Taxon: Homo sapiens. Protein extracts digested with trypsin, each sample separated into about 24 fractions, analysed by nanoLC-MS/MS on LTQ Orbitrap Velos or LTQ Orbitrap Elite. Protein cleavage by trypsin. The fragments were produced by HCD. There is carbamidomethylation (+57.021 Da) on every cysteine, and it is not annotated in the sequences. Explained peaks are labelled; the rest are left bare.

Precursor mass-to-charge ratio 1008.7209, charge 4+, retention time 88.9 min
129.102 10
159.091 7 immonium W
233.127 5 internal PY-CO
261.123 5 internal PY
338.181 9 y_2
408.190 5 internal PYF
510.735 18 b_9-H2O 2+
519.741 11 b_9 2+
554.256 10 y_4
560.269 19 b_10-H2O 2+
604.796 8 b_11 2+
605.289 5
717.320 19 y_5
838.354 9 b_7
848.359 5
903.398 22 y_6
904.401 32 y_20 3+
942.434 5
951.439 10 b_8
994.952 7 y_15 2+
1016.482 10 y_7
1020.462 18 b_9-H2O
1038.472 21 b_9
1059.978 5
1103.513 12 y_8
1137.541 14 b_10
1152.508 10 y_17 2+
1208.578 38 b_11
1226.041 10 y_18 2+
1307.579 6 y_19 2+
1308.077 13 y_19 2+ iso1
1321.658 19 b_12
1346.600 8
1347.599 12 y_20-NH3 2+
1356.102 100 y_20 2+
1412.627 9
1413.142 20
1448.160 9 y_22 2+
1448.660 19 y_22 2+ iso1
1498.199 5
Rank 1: KYSNEDTLSVALPYFWEHFDKDGWSLWYSEYR (prob. 99%)
Calculated mass: 4030.8479 Da; Share of listed intensity explained: 88%; Neutral mass: 4030.854 Da; Residues whose order the peaks leave open: K1-T7, W16-E17, H18-W24, S29-E30, Y31-R32